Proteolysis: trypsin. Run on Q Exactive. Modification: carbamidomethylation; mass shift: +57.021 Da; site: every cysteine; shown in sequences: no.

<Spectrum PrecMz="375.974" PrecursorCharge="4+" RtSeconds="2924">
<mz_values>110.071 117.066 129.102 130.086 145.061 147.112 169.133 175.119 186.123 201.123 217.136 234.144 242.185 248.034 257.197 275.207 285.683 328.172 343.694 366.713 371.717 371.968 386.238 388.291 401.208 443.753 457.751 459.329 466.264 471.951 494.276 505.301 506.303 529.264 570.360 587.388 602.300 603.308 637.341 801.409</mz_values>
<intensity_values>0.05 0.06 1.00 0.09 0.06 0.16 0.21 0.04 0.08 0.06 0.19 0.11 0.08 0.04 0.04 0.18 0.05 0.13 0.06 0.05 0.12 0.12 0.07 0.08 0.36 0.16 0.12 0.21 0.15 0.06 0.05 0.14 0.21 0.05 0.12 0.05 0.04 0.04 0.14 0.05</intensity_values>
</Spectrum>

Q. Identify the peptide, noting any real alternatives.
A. SGKLKGDDLQAIKK
Confidence: 0.99

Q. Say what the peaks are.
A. 147.112 y1 | 275.207 y2 | 388.291 y3 | 459.329 y4 | 587.388 y5 | 494.276 y9²⁺ | 471.951 y13³⁺ | 145.061 b2 | 386.238 b4 | 343.694 b7²⁺ | 801.409 b8 | 401.208 b8²⁺ | 457.751 b9²⁺ | 129.102 y1-H2O | 130.086 y1-NH3 | 257.197 y2-H2O | 570.360 y5-NH3 | 285.683 y5-NH3²⁺ | 117.066 a2 | 371.717 precursor-NH3⁴⁺ | 371.968 precursor-NH3⁴⁺ M+1

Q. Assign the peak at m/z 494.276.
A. That peak, m/z 494.276, is y9²⁺: the last 9 residues (GDDLQAIKK), charge 2+.